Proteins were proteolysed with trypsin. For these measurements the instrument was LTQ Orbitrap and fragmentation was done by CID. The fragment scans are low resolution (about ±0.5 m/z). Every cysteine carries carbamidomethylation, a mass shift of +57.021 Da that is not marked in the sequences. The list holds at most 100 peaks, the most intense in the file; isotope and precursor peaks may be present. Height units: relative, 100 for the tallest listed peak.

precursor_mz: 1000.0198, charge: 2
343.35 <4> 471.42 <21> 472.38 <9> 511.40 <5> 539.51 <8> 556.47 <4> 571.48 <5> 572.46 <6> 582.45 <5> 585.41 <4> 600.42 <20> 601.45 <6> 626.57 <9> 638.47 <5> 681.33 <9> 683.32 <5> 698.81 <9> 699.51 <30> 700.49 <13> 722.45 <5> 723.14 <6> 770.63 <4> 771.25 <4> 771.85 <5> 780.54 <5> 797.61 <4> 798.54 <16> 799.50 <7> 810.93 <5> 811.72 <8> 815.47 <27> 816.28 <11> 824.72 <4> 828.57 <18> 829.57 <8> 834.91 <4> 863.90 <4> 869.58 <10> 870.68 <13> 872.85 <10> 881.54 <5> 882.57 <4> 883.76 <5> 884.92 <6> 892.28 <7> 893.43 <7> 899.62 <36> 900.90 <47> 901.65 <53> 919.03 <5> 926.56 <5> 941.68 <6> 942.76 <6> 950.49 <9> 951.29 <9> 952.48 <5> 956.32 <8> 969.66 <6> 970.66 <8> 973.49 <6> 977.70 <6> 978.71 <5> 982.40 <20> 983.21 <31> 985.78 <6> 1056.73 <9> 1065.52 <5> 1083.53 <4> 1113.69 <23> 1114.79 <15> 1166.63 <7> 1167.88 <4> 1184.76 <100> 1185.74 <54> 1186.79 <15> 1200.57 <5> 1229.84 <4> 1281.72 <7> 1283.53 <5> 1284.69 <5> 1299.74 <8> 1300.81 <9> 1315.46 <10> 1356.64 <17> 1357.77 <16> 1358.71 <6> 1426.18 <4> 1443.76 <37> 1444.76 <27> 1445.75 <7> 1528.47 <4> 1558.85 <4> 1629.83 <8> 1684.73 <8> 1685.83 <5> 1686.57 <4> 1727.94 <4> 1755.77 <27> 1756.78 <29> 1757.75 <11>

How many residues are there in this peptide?
A total of 19 residues.

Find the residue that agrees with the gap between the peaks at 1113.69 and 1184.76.
Gap of 71.07 observed, consistent with residue mass 71.04 for alanine (A).

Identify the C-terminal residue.
Lysine [K].

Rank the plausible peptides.
#1 VVGNWSGDATLAEVERAPK: near certain

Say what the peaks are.
y4 at 471.42 | y4 M+1 at 472.38 | b5 at 556.47 | y5-H2O at 582.45 | y5 at 600.42 | y5 M+1 at 601.45 | b7-NH3 at 683.32 | y6 at 699.51 | y14 2+ at 722.45 | b8-NH3 at 798.54 | b8-NH3 M+1 at 799.50 | b8 at 815.47 | b8 M+1 at 816.28 | y7 at 828.57 | y7 M+1 at 829.57 | b9-NH3 or b17-H2O 2+ at 869.58 | y16 2+ at 872.85 | y8-H2O at 881.54 | y8 at 899.62 | y17 2+ at 900.90 | y18 2+ at 950.49 | b10-H2O at 969.66 | b11-NH3 at 1083.53 | y10 at 1113.69 | y10 M+1 at 1114.79 | y11 at 1184.76 | y11 M+1 at 1185.74 | y12-H2O at 1281.72 | y12 at 1299.74 | b13 at 1300.81 | y14 at 1443.76 | y14 M+1 at 1444.76 | y15 at 1629.83 | a17 at 1727.94